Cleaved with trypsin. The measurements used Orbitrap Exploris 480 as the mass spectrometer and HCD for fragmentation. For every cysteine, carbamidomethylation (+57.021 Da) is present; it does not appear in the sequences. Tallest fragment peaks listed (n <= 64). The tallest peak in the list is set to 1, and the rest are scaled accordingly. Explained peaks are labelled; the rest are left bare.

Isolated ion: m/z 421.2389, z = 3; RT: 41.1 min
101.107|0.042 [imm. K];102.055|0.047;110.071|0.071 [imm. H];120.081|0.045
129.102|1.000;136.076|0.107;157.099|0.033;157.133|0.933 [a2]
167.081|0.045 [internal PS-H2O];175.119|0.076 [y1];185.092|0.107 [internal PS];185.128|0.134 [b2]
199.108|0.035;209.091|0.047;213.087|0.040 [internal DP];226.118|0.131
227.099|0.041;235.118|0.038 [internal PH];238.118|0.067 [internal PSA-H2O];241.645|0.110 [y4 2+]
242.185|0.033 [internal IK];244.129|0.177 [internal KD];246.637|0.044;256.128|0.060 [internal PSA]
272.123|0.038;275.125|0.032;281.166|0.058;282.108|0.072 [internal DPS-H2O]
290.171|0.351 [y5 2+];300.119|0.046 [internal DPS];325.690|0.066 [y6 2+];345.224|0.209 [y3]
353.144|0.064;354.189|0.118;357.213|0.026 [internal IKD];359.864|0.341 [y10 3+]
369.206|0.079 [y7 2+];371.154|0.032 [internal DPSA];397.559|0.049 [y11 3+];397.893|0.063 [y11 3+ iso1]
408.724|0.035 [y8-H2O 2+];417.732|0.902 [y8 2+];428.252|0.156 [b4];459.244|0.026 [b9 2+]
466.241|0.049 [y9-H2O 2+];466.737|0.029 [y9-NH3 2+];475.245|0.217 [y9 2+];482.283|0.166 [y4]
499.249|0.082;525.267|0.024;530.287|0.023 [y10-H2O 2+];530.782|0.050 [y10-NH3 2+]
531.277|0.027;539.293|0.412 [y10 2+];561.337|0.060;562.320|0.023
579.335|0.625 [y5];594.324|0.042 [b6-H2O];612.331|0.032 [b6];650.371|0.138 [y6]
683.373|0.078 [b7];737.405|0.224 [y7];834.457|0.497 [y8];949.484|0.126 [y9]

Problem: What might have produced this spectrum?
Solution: AIKDPSAPHGLR
Match probability: 99%
Alternative assignments: none close